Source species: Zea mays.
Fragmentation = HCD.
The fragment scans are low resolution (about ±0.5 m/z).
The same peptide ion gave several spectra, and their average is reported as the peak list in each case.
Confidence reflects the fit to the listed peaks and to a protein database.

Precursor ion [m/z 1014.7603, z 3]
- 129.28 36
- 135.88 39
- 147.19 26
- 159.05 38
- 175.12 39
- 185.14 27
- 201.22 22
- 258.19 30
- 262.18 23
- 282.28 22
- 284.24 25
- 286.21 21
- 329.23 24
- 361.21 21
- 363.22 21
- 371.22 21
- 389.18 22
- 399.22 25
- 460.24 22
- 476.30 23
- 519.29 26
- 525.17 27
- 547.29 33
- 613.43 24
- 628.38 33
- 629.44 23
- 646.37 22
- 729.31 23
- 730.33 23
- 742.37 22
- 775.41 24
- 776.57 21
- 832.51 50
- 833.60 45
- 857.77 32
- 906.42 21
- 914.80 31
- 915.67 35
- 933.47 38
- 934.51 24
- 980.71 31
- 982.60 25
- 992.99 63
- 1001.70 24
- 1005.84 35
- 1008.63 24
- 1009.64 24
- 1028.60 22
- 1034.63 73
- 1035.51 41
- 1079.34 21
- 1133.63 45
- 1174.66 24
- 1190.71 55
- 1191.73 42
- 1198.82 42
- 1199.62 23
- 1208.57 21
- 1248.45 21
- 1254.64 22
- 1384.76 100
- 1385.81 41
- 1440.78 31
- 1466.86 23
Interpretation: ASSDWVMGSM(ox)M(ox)NGTDSYGVTTGFGATSHR
Reliability: 0.45
Next best: ASSDWVM(ox)GSM(ox)MNGTDSYGVTTGFGATSHR (prob. 0.30); ASSDWVM(ox)GSMM(ox)NGTDSYGVTTGFGATSHR (prob. 0.25)
Matched peaks for the leading candidate:
175.12 → y1
399.22 → y3
286.21 → y5^2
628.38 → y6
775.41 → y7
832.51 → y8
933.47 → y9
1034.63 → y10
1133.63 → y11
1190.71 → y12
1440.78 → y14
857.77 → y17^2
914.80 → y18^2
1248.45 → y24^2
361.21 → b4
547.29 → b5
646.37 → b6
519.29 → a5 or y15^3
934.51 → y9 isotope
1035.51 → y10 isotope
1191.73 → y12 isotope